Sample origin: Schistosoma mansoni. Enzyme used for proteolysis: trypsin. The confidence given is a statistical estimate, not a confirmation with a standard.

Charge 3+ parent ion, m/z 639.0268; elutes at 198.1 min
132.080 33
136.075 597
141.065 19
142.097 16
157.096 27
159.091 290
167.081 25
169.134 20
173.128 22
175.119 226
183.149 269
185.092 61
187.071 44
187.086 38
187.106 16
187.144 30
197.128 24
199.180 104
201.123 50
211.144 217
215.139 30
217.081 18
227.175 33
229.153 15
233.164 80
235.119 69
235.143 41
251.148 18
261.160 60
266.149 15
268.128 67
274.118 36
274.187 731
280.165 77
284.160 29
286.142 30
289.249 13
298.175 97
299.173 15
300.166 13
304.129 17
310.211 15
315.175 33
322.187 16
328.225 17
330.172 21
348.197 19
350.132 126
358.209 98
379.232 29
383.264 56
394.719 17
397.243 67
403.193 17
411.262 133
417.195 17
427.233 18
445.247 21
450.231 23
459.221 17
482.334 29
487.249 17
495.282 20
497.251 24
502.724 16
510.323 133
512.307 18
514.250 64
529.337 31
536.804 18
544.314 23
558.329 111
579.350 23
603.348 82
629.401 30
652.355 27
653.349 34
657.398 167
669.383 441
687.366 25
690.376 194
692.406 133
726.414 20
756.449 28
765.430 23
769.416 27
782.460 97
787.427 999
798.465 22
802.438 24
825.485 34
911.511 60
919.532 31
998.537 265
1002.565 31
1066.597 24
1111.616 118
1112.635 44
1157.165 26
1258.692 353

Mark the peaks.
y1 +R: 175.119
y2 +V: 274.187
y5 +TLD: 603.348
y6 +S: 690.376
y7 +P: 787.427
y11: 1258.692
b2 +VP: 197.128
b3 +S: 284.160
b4 +L: 397.243
b5 +I: 510.323
b6 +F: 657.398
y7-H2O: 769.416
b3-H2O: 266.149
b4-H2O: 379.232
b8-H2O: 825.485
a2: 169.134
a5: 482.334
a6: 629.401
internal PS-CO: 157.096
internal PS-H2O: 167.081
internal SL-CO: 173.128
internal PS: 185.092
internal VS: 187.106
internal TL-CO: 187.144
internal LI-CO: 199.180
internal SL: 201.123
internal TL: 215.139
internal LI: 227.175
internal IF-CO: 233.164
internal IF: 261.160
internal PST-H2O: 268.128
internal SW: 274.118
internal PSL-H2O: 280.165
internal PST: 286.142
internal PSL: 298.175
internal PSLI: 411.262
internal STLD: 417.195
internal PSTLD: 514.250
internal PSLIF: 558.329
imm(W): 159.091

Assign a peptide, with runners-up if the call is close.
VPSLIFVSWVPSTLDVR (very strong, 99%)

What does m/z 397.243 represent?
The peak at m/z 397.243 is the ion b4, which here means the first 4 residues (VPSL), charge 1+.

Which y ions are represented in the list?
y1, y2, y5, y6, y7 and y11.

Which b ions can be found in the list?
b2, b3, b4, b5 and b6.